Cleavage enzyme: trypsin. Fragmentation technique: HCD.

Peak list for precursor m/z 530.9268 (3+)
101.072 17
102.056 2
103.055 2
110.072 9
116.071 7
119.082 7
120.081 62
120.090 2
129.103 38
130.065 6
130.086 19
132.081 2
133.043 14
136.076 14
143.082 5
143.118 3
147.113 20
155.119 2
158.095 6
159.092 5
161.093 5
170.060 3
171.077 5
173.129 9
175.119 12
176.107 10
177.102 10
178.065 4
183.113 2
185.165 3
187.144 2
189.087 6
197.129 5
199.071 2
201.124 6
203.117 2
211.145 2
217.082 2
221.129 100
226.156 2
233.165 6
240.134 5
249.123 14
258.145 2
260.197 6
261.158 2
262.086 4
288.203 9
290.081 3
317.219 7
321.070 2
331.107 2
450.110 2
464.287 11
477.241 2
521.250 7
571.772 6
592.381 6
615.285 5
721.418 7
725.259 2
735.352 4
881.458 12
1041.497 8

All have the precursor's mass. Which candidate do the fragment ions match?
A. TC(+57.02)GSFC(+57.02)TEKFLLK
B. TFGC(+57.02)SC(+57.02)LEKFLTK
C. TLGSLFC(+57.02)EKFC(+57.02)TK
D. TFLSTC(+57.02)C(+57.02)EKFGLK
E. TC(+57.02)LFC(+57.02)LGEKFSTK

Option D. Matching b and y ions: 4 for A, 2 for B, 1 for C, 12 for D and 2 for E.

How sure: high
Fragment matches: {"y1 +K": 147.11, "y2 +L": 260.20, "y3 +G": 317.22, "y4 +F": 464.29, "y5 +K": 592.38, "y6 +E": 721.42, "y7 +C(+57.02)": 881.46, "y8 +C(+57.02)": 1041.50, "y8 2+": 521.25, "y9 2+ +T": 571.77, "y10 2+ +S": 615.29, "b2 +TF": 249.12, "y1-H2O": 129.10, "y1-NH3": 130.09, "a2": 221.13, "internal-ST-CO": 161.09, "internal-ST-H2O": 171.08, "internal-LS-CO": 173.13, "internal-LS-H2O": 183.11, "internal-ST": 189.09, "internal-LS": 201.12, "internal-FL-CO": 233.17, "internal-EK-H2O": 240.13, "internal-EK": 258.15, "internal-FL": 261.16, "internal-TC(+57.02)": 262.09, "internal-C(+57.02)E": 290.08, "internal-C(+57.02)C(+57.02)": 321.07, "internal-C(+57.02)C(+57.02)E": 450.11, "Imm-E": 102.06, "Imm-F": 120.08, "Imm-C(cam)": 133.04}